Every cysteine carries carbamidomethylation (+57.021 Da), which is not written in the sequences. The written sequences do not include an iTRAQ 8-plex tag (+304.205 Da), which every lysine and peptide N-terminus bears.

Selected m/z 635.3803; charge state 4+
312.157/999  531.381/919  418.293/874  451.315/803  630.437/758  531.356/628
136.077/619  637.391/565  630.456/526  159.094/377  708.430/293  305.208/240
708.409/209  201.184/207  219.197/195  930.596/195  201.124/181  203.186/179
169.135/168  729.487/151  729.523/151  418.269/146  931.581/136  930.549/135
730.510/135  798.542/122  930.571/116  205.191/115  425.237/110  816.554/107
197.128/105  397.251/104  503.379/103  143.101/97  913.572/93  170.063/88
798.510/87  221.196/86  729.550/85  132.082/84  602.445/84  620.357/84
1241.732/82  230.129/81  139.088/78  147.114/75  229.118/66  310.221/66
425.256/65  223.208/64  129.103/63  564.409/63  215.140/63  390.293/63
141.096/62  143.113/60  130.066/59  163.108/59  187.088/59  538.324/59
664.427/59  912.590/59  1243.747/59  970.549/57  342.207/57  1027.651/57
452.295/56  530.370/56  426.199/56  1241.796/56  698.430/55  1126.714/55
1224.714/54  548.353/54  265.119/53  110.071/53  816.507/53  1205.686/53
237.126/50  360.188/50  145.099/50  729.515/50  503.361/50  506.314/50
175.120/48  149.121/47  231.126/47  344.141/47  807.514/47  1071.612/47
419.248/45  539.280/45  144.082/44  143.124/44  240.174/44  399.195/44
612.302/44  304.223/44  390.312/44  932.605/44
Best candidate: LLVVSNPVDILTYVAWK
Confidence: probable, 85%
Other candidates: LIVVSNPVDILTYVAWK [outside chance, 10%]
I/L variants: identical fragment masses.
Mods: only the fixed ones
Elemental formula: C107[13C]14H196N26[15N]2O30
Calculated mass: 2537.5083 Da
Precursor error: -6.4 ppm
Bonds covered: 15 of 16
Precursor neutral mass: 2537.492 Da
Residues the ladder does not order: none
Identified fragments, taking the likeliest candidate: 451.315 [y1+]; 637.391 [y2+]; 708.430 [y3+]; 807.514 [y4+]; 970.549 [y5+]; 1071.612 [y6+]; 418.293 [b1+]; 531.381 [b2+]; 630.456 [b3+]; 729.515 [b4+]; 816.554 [b5+]; 930.596 [b6+]; 1027.651 [b7+]; 1126.714 [b8+]; 1241.732 [b9+]; 798.542 [b5-H2O+]; 912.590 [b6-H2O+]; 913.572 [b6-NH3+]; 1224.714 [b9-NH3+]; 503.379 [a2+]; 602.445 [a3+]; 169.135 [internal PV-CO]; 197.128 [internal PV]; 201.124 [internal DI-CO]; 215.140 [internal LT]; 229.118 [internal DI]; 265.119 [internal TY]; 312.157 [internal PVD]; 425.237 [internal PVDI]; 426.199 [internal NPVD]; 538.324 [internal PVDIL]; 136.077 [immonium Y]; 159.094 [immonium W]

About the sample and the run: The sample analysed here came from Felis catus. The sample: time: 7 days post-infection. Protease: trypsin. Instrument | TripleTOF 5600.